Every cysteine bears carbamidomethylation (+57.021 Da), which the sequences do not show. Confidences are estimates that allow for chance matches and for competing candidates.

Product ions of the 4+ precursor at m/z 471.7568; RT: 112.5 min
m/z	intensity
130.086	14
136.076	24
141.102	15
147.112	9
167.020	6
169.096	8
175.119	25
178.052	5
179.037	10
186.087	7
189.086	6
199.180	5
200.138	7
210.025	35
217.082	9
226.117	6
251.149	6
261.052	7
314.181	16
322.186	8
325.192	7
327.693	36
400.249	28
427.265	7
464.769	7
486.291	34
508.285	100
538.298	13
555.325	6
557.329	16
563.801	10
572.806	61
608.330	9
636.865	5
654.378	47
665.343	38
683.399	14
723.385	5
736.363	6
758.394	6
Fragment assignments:
175.119  y1
186.087  NA internal
189.086  ES-CO internal
200.138  KA internal
217.082  ES internal
226.117  b2-NH3
314.181  b3
400.249  y7^2
427.265  b4
464.769  y8^2
508.285  y9^2
538.298  b5-NH3
555.325  b5
563.801  y10-H2O^2
572.806  y10^2
608.330  y11^2
665.343  y12^2
683.399  y6-NH3
723.385  b7-NH3
ID: NKALQNAESEVAALNRR (confidence 99%)
Explained intensity: 55% | Backbone bonds with an ion: 9 of 16 | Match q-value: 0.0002 | Neutral mass: 1882.998 Da

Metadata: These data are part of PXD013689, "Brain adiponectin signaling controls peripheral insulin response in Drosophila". Derived from Drosophila melanogaster. Recorded for this sample: material: whole larvae lysate; extract: anti-Myc immunoprecipitation. The protease here was trypsin. Source instrument: Q Exactive.